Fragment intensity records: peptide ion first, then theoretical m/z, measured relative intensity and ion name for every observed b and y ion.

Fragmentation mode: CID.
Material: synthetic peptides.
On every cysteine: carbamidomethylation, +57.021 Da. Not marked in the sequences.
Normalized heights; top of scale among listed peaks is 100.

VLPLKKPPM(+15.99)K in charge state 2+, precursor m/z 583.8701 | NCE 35
213.160	2	b(2)
276.199	1	b(5)^2+
294.148	1	y(2)
310.213	1	b(3)
340.247	1	b(6)^2+
372.725	1	y(6)^2+
388.773	1	b(7)^2+
391.201	1	y(3)
423.297	1	b(4)
429.267	1	y(7)^2+
437.300	1	b(8)^2+
477.794	100	y(8)^2+
488.254	9	y(4)
510.817	1	b(9)^2+
534.336	4	y(9)^2+
551.392	1	b(5)
616.349	7	y(5)
679.487	3	b(6)
744.444	6	y(6)
776.539	1	b(7)
857.528	1	y(7)
873.592	1	b(8)
954.581	10	y(8)
1020.627	1	b(9)
1067.665	1	y(9)

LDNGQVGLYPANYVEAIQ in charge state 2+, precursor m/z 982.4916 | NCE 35
400.183	1	b(4)
460.240	9	y(4)
528.241	8	b(5)
559.309	1	y(5)
627.310	2	b(6)
684.331	4	b(7)
722.372	5	y(6)
797.415	18	b(8)
836.415	11	y(7)
960.479	78	b(9)
1004.505	100	y(9)
1057.531	2	b(10)
1128.568	6	b(11)
1167.568	32	y(10)
1242.611	4	b(12)
1280.652	5	y(11)
1337.674	20	y(12)
1405.675	6	b(13)
1436.742	16	y(13)
1504.743	14	b(14)
1621.822	1	y(15)
1633.786	9	b(15)
1704.823	17	b(16)
1735.865	1	y(16)
1817.907	16	b(17)

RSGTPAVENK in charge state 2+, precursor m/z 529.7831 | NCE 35
244.140	23	b(2)
261.156	51	y(2)
285.653	1	b(6)^2+
301.162	3	b(3)
335.188	6	b(7)^2+
379.706	2	y(7)^2+
390.198	11	y(3)
399.709	14	b(8)^2+
402.210	24	b(4)
408.217	2	y(8)^2+
451.733	21	y(9)^2+
489.267	18	y(4)
499.262	9	b(5)
560.304	8	y(5)
570.299	26	b(6)
657.357	25	y(6)
669.368	60	b(7)
758.404	2	y(7)
798.410	100	b(8)
815.426	7	y(8)
902.458	3	y(9)
912.453	22	b(9)

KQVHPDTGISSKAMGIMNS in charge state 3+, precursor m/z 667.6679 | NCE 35
220.093	4	y(2)
247.148	1	b(4)^2+
257.161	2	b(2)
351.133	8	y(3)
353.188	5	b(6)^2+
356.229	2	b(3)
403.711	2	b(7)^2+
426.209	1	y(8)^2+
432.222	3	b(8)^2+
464.217	2	y(4)
488.764	26	b(9)^2+
493.288	12	b(4)
513.241	3	y(10)^2+
521.239	7	y(5)
532.280	11	b(10)^2+
569.783	3	y(11)^2+
575.796	11	b(11)^2+
598.294	6	y(12)^2+
639.844	60	b(12)^2+
648.818	27	y(13)^2+
652.279	7	y(6)
675.362	4	b(13)^2+
705.368	5	b(6)
706.331	3	y(14)^2+
723.316	3	y(7)
740.882	47	b(14)^2+
754.858	9	y(15)^2+
769.393	7	b(15)^2+
806.416	4	b(7)
823.387	6	y(16)^2+
825.935	94	b(16)^2+
851.411	4	y(8)
863.437	4	b(8)
872.921	7	y(17)^2+
891.456	100	b(17)^2+
936.951	6	y(18)^2+
938.443	6	y(9)
948.477	17	b(18)^2+
976.521	3	b(9)
1025.475	7	y(10)
1063.553	1	b(10)
1138.559	1	y(11)
1150.585	1	b(11)
1195.581	1	y(12)
1296.629	1	y(13)

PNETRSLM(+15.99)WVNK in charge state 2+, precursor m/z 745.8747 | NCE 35
261.156	40	y(2)
341.146	14	b(3)
360.224	28	y(3)
442.193	2	b(4)
447.231	3	y(7)^2+
473.227	9	b(8)^2+
525.282	12	y(8)^2+
546.303	37	y(4)
566.266	44	b(9)^2+
598.294	28	b(5)
615.800	45	b(10)^2+
672.822	84	b(11)^2+
685.326	8	b(6)
693.339	10	y(5)
697.348	7	y(11)^2+
798.410	15	b(7)
806.423	3	y(6)
893.455	8	y(7)
945.446	46	b(8)
1049.556	4	y(8)
1131.525	35	b(9)
1150.604	23	y(9)
1230.594	100	b(10)
1279.646	5	y(10)
1344.636	17	b(11)

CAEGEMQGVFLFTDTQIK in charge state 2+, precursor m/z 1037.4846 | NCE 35
361.118	5	b(3)
388.255	8	y(3)
489.303	11	y(4)
547.182	89	b(5)
556.803	4	y(9)^2+
604.330	15	y(5)
606.337	59	y(10)^2+
678.222	18	b(6)
705.378	35	y(6)
764.397	49	y(13)^2+
806.281	19	b(7)
828.919	10	y(14)^2+
852.446	73	y(7)
857.429	6	y(15)^2+
863.302	14	b(8)
921.951	12	y(16)^2+
957.469	13	y(17)^2+
962.371	51	b(9)
965.530	52	y(8)
1109.439	18	b(10)
1112.599	100	y(9)
1211.667	19	y(10)
1222.523	24	b(11)
1268.688	54	y(11)
1369.592	21	b(12)
1396.747	25	y(12)
1470.639	16	b(13)
1527.788	22	y(13)
1585.666	8	b(14)
1656.830	7	y(14)
1686.714	3	b(15)
1713.852	6	y(15)
1927.856	7	b(17)

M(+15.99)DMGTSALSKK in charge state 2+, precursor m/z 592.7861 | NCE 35
263.070	36	b(2)
273.684	1	y(5)^2+
275.208	7	y(2)
317.200	1	y(6)^2+
362.240	17	y(3)
394.110	28	b(3)
396.235	3	y(8)^2+
451.132	3	b(4)
461.755	71	y(9)^2+
475.324	16	y(4)
519.268	7	y(10)^2+
519.733	7	b(10)^2+
546.361	13	y(5)
552.179	11	b(5)
633.393	28	y(6)
639.211	2	b(6)
710.248	4	b(7)
734.441	19	y(7)
791.462	100	y(8)
823.332	10	b(8)
910.365	3	b(9)
922.503	57	y(9)
1037.530	9	y(10)
1038.459	9	b(10)